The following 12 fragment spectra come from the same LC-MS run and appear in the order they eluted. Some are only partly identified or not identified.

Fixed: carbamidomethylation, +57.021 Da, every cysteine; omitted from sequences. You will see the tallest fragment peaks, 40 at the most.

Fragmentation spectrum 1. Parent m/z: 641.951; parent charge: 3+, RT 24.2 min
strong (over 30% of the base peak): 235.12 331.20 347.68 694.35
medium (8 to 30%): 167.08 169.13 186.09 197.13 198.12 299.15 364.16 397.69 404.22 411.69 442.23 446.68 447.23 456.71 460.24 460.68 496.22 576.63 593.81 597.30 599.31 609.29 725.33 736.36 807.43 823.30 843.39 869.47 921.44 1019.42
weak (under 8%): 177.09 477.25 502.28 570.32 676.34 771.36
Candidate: ANS[+79.9663]KSEGS[+79.9663]PVLPHEPSK
Match confidence: 0.50
Alternatives: ANSKS[+79.9663]EGS[+79.9663]PVLPHEPSK (confidence 0.40); ANS[+79.9663]KS[+79.9663]EGSPVLPHEPSK (confidence 0.10)
Localization is not certain.
Protein match: Traf2 and NCK-interacting protein kinase (Tnik, P83510)
Peaks accounted for (first sequence): 694.35 y6 | 347.68 y6++ | 331.20 y3 | 235.12 internal PH | 807.43 y7 | 364.16 internal PHE | 597.30 y5 | 460.68 b9-H3PO4++ | 442.23 y4-H2O | 1019.42 b10-H3PO4 | 404.22 y7++ | 609.29 parent-H3PO4+++ | 299.15 y5++ | 460.24 y4 | 197.13 internal PV | 169.13 internal PV-CO | 823.30 b8-H3PO4 | 186.09 b2 | 676.34 y6-H2O | 477.25 internal LPHE | 502.28 y9++

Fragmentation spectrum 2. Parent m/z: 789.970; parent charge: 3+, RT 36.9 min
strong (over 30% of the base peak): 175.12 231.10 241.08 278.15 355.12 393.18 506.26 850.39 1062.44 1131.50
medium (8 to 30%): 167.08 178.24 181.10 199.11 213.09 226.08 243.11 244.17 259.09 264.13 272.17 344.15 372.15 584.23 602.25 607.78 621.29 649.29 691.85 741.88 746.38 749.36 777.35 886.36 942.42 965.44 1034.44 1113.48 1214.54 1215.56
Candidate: EENQTGPTTT[+79.9663]PS[+79.9663]DTQDLDMK
Match confidence: 0.55
Alternatives: EENQTGPT[+79.9663]TTPS[+79.9663]DTQDLDMK (confidence 0.15); EENQTGPTT[+79.9663]TPS[+79.9663]DTQDLDMK (confidence 0.15)
Localization is not certain.
Protein match: Paralemmin-1 (Palm, Q9Z0P4)
Peaks accounted for (first sequence): 278.15 y2 | 1131.50 y10-H3PO4 | 241.08 b2-H2O | 393.18 y3 | 506.26 y4 | 850.39 y7 | 355.12 b3-H2O | 231.10 a2 | 243.11 internal NQ | 621.29 y5 | 259.09 b2 | 372.15 internal ENQ | 1034.44 y9-H3PO4 | 584.23 b5-H2O | 199.11 internal PT | 965.44 y8 | 749.36 y6 | 181.10 internal PT-H2O | 602.25 b5

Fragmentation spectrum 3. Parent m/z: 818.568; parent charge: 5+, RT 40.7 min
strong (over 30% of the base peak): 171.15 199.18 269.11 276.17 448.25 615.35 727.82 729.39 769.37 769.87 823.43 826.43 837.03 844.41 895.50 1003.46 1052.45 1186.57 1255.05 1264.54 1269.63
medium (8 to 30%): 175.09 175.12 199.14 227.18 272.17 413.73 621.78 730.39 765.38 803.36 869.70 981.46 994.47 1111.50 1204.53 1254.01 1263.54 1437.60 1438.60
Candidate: IISAHGCKVDNSSLTGESEPQTRS[+79.9663]PDCTHDNPLETR
Match confidence: 0.80
Alternatives: IISAHGCKVDNSSLTGESEPQT[+79.9663]RSPDCTHDNPLETR (confidence 0.05)
Localization is not certain.
Protein match: Sodium/potassium-transporting ATPase subunit alpha-3 (Atp1a3, Q6PIC6)
Peaks accounted for (first sequence): 199.18 a2 | 729.39 y6 | 276.17 y2 | 1003.46 y17-H3PO4++ | 844.41 y7 | 615.35 y5 | 727.82 y12++ | 1255.05 y22-H3PO4++ | 1052.45 y17++ | 621.78 y10++ | 227.18 b2 | 1438.60 y12-NH3 isotope | 1111.50 y19-H3PO4++ | 869.70 y22+++ | 175.12 y1 | 1437.60 y12-NH3 | 1204.53 y21-H3PO4++

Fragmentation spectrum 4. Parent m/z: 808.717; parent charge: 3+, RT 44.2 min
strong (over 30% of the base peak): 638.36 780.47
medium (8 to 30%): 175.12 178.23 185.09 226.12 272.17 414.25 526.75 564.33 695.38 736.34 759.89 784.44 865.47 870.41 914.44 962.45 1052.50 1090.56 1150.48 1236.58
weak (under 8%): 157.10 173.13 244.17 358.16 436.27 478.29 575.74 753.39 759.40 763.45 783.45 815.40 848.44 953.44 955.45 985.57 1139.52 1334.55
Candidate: GLHKQPGFPQPSPSDDPSLS[+79.9663]PR
Match confidence: 0.75
Alternatives: GLHKQPGFPQPSPSDDPS[+79.9663]LSPR (confidence 0.25)
Localization is not certain.
Protein match: Protein phosphatase 1 regulatory subunit 14A (Ppp1r14a, Q91VC7)
Peaks accounted for (first sequence): 638.36 y6-H3PO4 | 1052.50 y10-H3PO4 | 272.17 y2 | 1236.58 y12-H3PO4 | 226.12 internal QP | 865.47 b8 | 564.33 b5 | 175.12 y1 | 736.34 y6 | 185.09 internal PS | 526.75 y10-H3PO4++ | 1150.48 y10 | 436.27 b4 | 1334.55 y12 | 157.10 internal PS-CO | 955.45 y9-H3PO4 | 575.74 y10++ | 1139.52 y11-H3PO4 | 848.44 b8-NH3 | 753.39 y7-H3PO4

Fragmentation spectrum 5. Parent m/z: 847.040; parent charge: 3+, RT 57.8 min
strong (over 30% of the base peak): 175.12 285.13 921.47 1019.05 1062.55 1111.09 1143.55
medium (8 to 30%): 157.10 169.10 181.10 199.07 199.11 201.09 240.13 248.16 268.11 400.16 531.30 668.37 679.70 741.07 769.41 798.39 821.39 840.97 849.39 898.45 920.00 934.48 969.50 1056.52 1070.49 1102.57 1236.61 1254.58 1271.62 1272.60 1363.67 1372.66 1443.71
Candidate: FHDTSS[+79.9663]PLMATQSSAETHWAVR
Match confidence: 0.70
Alternatives: FHDTS[+79.9663]SPLMATQSSAETHWAVR (confidence 0.15); FHDT[+79.9663]SSPLMATQSSAETHWAVR (confidence 0.10)
Localization is not certain.
Protein match: Epidermal growth factor receptor substrate 15-like 1 (Eps15l1, Q60902)
Peaks accounted for (first sequence): 1143.55 y10 | 285.13 b2 | 175.12 y1 | 1056.52 y9 | 668.37 y5 | 1271.62 y11 | 969.50 y8 | 1372.66 y12 | 769.41 y6 | 1070.49 y19++ | 898.45 y7 | 1443.71 y13 | 400.16 b3 | 1254.58 y11-NH3 | 531.30 y4

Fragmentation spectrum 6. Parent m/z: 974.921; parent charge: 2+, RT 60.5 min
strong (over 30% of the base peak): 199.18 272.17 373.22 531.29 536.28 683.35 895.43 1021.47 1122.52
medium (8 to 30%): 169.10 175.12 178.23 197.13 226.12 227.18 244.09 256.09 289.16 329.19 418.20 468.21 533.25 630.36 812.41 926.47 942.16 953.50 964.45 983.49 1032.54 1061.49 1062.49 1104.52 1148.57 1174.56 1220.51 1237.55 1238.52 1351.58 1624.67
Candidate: LLGSENDTGS[+79.9663]PDFYTPR
Match confidence: 0.99
Matched intensity: 64%
Protein match: FERM domain-containing protein 4A (Frmd4a, Q8BIE6)
Peaks accounted for: 895.43 y7 | 1021.47 y9-H3PO4 | 272.17 y2 | 683.35 y5 | 1122.52 y10-H3PO4 | 373.22 y3 | 199.18 a2 | 536.28 y4 | 1351.58 y12-H3PO4 | 175.12 y1 | 227.18 b2 | 1237.55 y11-H3PO4 | 964.45 y8-H3PO4 | 1624.67 y15-H3PO4 | 1220.51 y10 | 244.09 internal EN

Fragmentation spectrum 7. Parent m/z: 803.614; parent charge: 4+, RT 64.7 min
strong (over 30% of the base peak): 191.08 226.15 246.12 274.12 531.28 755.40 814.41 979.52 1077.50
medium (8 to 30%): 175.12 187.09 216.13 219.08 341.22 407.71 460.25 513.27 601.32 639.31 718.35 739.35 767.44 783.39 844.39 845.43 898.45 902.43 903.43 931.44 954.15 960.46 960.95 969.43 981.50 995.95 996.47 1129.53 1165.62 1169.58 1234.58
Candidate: SMSDPKPLS[+79.9663]PTADESSRAPFQYSEGFTAK
Match confidence: 0.80
Peaks accounted for: 191.08 a2 | 1234.58 y23-H3PO4++ | 960.46 y17++ | 219.08 b2 | 1129.53 y21-H3PO4++ | 902.43 y8 | 739.35 y7 | 995.95 y18++ | 969.43 b18++

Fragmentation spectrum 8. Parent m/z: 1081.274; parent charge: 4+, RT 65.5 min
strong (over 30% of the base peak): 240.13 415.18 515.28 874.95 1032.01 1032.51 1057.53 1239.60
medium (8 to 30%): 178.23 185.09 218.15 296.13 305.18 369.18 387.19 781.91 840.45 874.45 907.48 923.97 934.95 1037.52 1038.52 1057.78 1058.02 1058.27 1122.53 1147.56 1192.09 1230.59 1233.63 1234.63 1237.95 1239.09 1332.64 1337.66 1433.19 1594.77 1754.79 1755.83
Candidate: KEEKPEVQS[+79.9663]PVKAEWPSETPVLCQQCGGRPGVTFTSAK
Match confidence: 0.90
Matched intensity: 56%
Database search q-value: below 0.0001
Protein match: (E3-independent) E2 ubiquitin-conjugating enzyme UBE2O (Ube2o, Q6ZPJ3)
Peaks accounted for: 1032.51 y19++ isotope | 515.28 b4 | 240.13 b2-H2O | 1032.01 y19++ | 415.18 internal PSET | 874.95 b15-H3PO4++ isotope | 1234.63 b11-H3PO4 isotope | 305.18 y3 | 1239.09 y23++ | 387.19 b3 | 1337.66 y13 | 1038.52 b9-H3PO4 isotope | 907.48 y9 | 1037.52 b9-H3PO4 | 874.45 b15-H3PO4++ | 1233.63 b11-H3PO4 | 369.18 b3-H2O | 1230.59 y23-NH3++ | 840.45 b7 | 185.09 b3-H2O++ | 218.15 y2

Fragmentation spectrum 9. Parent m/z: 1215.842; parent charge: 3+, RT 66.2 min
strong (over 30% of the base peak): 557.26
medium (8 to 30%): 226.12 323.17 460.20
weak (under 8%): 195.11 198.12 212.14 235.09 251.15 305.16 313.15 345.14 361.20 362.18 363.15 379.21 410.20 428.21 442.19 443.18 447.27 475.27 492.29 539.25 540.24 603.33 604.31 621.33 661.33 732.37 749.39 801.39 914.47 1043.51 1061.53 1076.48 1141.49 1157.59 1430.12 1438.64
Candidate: QLHIEGAS[+79.9663]LELSDDDTESKTS[+79.9663]DVNDTQPPQSE
Match confidence: 0.15
Alternatives: QLHIEGAS[+79.9663]LELSDDDTES[+79.9663]KTSDVNDTQPPQSE (confidence 0.15); QLHIEGAS[+79.9663]LELS[+79.9663]DDDTESKTSDVNDTQPPQSE (confidence 0.10); QLHIEGAS[+79.9663]LELSDDDTESKT[+79.9663]SDVNDTQPPQSE (confidence 0.10)
Localization is not certain.
Peaks accounted for (first sequence): 557.26 y5 | 460.20 y4 | 226.12 internal QP | 323.17 internal QPP | 362.18 b3-NH3 | 379.21 b3 | 604.31 b5-NH3 | 410.20 internal PPQS | 539.25 y5-H2O | 475.27 b4-NH3 | 345.14 y3-H2O | 732.37 b7-NH3 | 313.15 internal PQS | 661.33 b6-NH3 | 361.20 b3-H2O | 1141.49 b10-NH3 | 443.18 y4-NH3 | 195.11 internal PP | 621.33 b5 | 198.12 internal QP-CO | 749.39 b7 | 603.33 b5-H2O | 235.09 y2 | 492.29 b4 | 442.19 y4-H2O | 363.15 y3 | 251.15 internal LH

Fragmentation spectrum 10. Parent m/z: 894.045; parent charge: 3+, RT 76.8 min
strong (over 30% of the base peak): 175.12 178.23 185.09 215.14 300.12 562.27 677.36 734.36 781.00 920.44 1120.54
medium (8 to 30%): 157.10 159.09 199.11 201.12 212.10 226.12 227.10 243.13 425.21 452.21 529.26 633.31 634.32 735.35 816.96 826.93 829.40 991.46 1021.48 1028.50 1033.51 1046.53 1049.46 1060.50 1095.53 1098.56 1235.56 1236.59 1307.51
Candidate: LEPSDLS[+79.9663]EDSEYDSIWTAHSYR
Match confidence: 0.35
Alternatives: LEPSDLSEDS[+79.9663]EYDSIWTAHSYR (confidence 0.30); LEPS[+79.9663]DLSEDSEYDSIWTAHSYR (confidence 0.15)
Localization is not certain.
Protein match: Rho guanine nucleotide exchange factor 7 (Arhgef7, Q9ES28)
Peaks accounted for (first sequence): 920.44 y7 | 734.36 y6 | 562.27 y4 | 300.12 internal PSD | 185.09 internal PS | 175.12 y1 | 1120.54 y9 | 215.14 a2 | 633.31 y5 | 159.09 immonium W | 425.21 y3 | 243.13 b2 | 157.10 internal PS-CO | 227.10 internal EP | 452.21 y7-NH3++ | 199.11 internal EP-CO | 201.12 internal SI

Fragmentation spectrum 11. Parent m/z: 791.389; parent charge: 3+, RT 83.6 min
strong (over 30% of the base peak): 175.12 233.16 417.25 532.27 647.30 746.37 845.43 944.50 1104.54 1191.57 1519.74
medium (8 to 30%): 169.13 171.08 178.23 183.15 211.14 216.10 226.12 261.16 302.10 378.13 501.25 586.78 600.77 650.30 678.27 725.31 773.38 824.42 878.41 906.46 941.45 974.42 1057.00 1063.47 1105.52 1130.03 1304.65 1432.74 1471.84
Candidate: IFDDAYKSQLSCVVVDDIER
Match confidence: 0.99
Matched intensity: 69%
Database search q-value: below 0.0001
Protein match: Vesicle-fusing ATPase (Nsf, P46460)
Peaks accounted for: 746.37 y6 | 845.43 y7 | 233.16 a2 | 1191.57 y10 | 532.27 y4 | 175.12 y1 | 647.30 y5 | 944.50 y8 | 1519.74 y13 | 417.25 y3 | 1104.54 y9 | 1304.65 y11 | 261.16 b2 | 378.13 internal FDD | 1130.03 y19++ | 302.10 internal DDA | 216.10 internal SQ | 725.31 b6 | 824.42 y14++

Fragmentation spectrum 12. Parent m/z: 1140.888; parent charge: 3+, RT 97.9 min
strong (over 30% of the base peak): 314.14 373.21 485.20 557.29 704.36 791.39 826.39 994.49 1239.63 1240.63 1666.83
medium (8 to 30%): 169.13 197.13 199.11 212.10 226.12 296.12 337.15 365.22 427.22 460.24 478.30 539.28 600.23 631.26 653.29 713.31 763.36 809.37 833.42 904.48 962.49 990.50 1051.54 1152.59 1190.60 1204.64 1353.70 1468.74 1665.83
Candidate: ILDPNSGEPAPVLSS[+79.9663]PTPTDLSTFLSFPSPEK
Match confidence: 0.55
Alternatives: ILDPNSGEPAPVLSSPT[+79.9663]PTDLSTFLSFPSPEK (confidence 0.15); ILDPNSGEPAPVLS[+79.9663]SPTPTDLSTFLSFPSPEK (confidence 0.15)
Localization is not certain.
Protein match: Ran GTPase-activating protein 1 (Rangap1, P46061)
Peaks accounted for (first sequence): 557.29 y5 | 373.21 y3 | 791.39 y7 | 314.14 internal PTD | 826.39 b8 | 1240.63 y11 isotope | 1666.83 y15 isotope | 704.36 y6 | 1239.63 y11 | 994.49 b10 | 485.20 internal PNSGE | 1665.83 y15 | 212.10 internal PN | 478.30 internal PAPVL | 197.13 internal PV | 904.48 y8 | 1051.54 y9 | 1152.59 y10 | 365.22 internal PAPV | 833.42 y15++ | 460.24 y4 | 199.11 internal PT | 169.13 internal PV-CO | 539.28 y5-H2O | 296.12 internal PTD-H2O | 1190.60 b12 | 427.22 internal PTDL | 809.37 b8-NH3

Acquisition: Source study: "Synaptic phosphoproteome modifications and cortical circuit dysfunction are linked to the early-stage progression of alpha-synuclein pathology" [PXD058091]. Sample from Mus musculus. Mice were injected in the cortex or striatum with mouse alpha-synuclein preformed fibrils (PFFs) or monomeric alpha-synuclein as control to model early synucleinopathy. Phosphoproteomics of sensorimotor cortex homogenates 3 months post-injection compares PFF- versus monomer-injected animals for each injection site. Sample details: strain: C57; material: sensorimotor cortex homogenate; treatment: alpha-synuclein preformed fibrils; time: 3 months post-injection; extract: phosphopeptide enrichment (PolyMAC). Enzymatic digestion was performed using trypsin. The spectra come from Orbitrap Fusion Lumos, and fragmentation was by HCD.